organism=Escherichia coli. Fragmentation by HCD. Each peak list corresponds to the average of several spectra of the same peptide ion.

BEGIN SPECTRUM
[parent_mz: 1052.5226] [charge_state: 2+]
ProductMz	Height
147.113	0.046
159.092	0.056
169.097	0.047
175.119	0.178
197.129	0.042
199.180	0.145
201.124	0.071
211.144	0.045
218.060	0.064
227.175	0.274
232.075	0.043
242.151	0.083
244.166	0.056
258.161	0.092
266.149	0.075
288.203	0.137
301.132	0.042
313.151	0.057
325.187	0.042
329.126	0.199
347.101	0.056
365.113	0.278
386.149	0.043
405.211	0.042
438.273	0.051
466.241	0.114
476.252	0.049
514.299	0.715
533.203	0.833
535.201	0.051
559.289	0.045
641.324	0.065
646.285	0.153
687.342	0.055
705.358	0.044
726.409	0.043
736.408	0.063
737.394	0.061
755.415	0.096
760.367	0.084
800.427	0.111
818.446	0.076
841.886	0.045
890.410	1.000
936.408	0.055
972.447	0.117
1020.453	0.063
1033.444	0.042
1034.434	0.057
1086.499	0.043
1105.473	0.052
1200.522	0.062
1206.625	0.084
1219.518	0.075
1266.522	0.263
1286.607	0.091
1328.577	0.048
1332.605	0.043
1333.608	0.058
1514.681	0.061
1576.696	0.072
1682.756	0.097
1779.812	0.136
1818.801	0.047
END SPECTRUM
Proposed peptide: AGLYAQTLPSQLSQLPAC[Carbamidomethyl]GE
Conf.: 0.90
Lower-ranked matches: n/a
Formula: C91H146N24O31S; Theoretical neutral mass: 2103.0307 Da; Backbone bonds with an ion: 8 of 19; Stretches of unproven order: A1-L3, Q6-T7, P9-Q14, P16-A17, C18-E20
Fragment matches: [(242.151, "b(3)+"), (313.151, "int(PSQ)"), (329.126, "int(PAC[Carbamidomethyl])"), (347.101, "y(3)-H2O+"), (365.113, "y(3)+"), (386.149, "int(PAC[Carbamidomethyl]G)"), (405.211, "b(4)+"), (476.252, "b(5)+"), (533.203, "y(5)+"), (641.324, "int(PSQLSQ)"), (646.285, "y(6)+"), (687.342, "b(7)-H2O+"), (705.358, "b(7)+"), (800.427, "b(8)-H2O+"), (818.446, "b(8)+"), (1286.607, "y(12)+")]